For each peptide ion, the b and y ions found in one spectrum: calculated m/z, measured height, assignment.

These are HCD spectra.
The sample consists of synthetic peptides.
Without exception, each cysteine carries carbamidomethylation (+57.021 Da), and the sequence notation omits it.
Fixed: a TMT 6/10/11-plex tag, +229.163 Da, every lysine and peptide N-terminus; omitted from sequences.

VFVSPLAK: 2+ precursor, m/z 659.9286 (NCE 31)
329.2386 919 b1
372.7445 20 y5++
376.2757 290 y1
447.3128 200 y2
476.3070 589 b2
560.3969 40 y3
575.3754 689 b3
657.4497 999 y4
662.4075 719 b4
744.4817 829 y5
843.5501 330 y6
872.5443 100 b6
943.5814 110 b7
990.6185 719 y7

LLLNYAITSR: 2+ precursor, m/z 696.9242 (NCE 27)
175.1190 400 y1
262.1510 60 y2
343.2543 999 b1
363.1987 130 y3
456.3383 519 b2
476.2827 60 y4
547.3198 100 y5
569.4224 290 b3
683.4653 200 b4
710.3832 90 y6
824.4261 200 y7
846.5287 110 b5
917.5658 170 b6
937.5101 240 y8
1030.6498 190 b7
1050.5942 370 y9
1131.6975 80 b8

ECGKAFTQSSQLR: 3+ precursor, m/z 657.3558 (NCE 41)
175.1190 999 y1
288.2030 96 y2
359.2128 351 b1
416.2616 53 y3
467.2650 266 b4++
502.7836 436 b5++
503.2936 234 y4
519.2435 96 b2
576.3178 404 b6++
590.3256 223 y5
626.8417 308 b7++
690.8709 372 b8++
697.9013 32 y10++
718.3842 191 y6
726.4120 138 y11++
734.3870 255 b9++
777.9030 181 b10++
806.4274 276 y12++
819.4319 287 y7
841.9323 106 b11++
898.4743 276 b12++
966.5003 287 y8
1037.5375 255 y9

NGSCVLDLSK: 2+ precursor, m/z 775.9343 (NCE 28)
344.2131 240 b1
376.2757 320 y1
401.2346 90 b2
463.3078 270 y2
488.2666 110 b3
576.3918 999 y3
648.2973 100 b4
691.4188 250 y4
747.3657 220 b5
804.5028 210 y5
860.4498 190 b6
903.5712 80 y6
975.4767 809 b7
1063.6019 70 y7
1088.5608 120 b8
1150.6339 50 y8
1175.5928 140 b9
1207.6554 120 y9